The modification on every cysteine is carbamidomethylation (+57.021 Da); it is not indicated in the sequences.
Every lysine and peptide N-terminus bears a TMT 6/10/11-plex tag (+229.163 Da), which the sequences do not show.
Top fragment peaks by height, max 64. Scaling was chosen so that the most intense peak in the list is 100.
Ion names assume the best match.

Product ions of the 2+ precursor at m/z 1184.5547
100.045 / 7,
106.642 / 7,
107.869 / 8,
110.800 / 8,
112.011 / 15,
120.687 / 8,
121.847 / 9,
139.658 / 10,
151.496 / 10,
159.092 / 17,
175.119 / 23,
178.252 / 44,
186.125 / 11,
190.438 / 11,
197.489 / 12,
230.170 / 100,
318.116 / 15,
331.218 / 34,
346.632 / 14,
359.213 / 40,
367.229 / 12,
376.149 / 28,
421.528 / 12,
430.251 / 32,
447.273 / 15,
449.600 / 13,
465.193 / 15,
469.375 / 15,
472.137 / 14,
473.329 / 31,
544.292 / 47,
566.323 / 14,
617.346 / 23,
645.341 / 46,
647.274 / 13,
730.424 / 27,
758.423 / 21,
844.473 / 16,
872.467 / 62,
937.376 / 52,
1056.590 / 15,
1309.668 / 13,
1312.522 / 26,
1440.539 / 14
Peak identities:
imm. W 159.092
y1 175.119
intact tag 230.170
a1 331.218
b1 359.213
int. PYD 376.149
b2 430.251
b3 544.292
a4 617.346
b4 645.341
b5 758.423
a6 844.473
b6 872.467
y7 937.376
b8 1056.590
y10 1312.522
Likeliest peptide: EANTLNLAPYDACWNACR
P(correct): 99%
Modifications: only the fixed ones | Formula: C98[13C]4H155N28[15N]O32S2 | Calculated monoisotopic mass: 2367.0939 Da | Cleavages seen: 9 of 17 | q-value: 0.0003 | Source protein: Translation initiation factor eIF2B subunit gamma (EIF2B3, Q9NR50) | Protein positions: 269-286 | Protein's organism: Homo sapiens | Measured neutral mass: 2367.095 Da | Residues the ladder does not order: L7-A8, P9-D11, A12-C17

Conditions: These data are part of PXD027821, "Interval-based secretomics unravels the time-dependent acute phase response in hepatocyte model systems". Sample species: Homo sapiens. The proteins had been digested by trypsin. MS instrument: Q Exactive.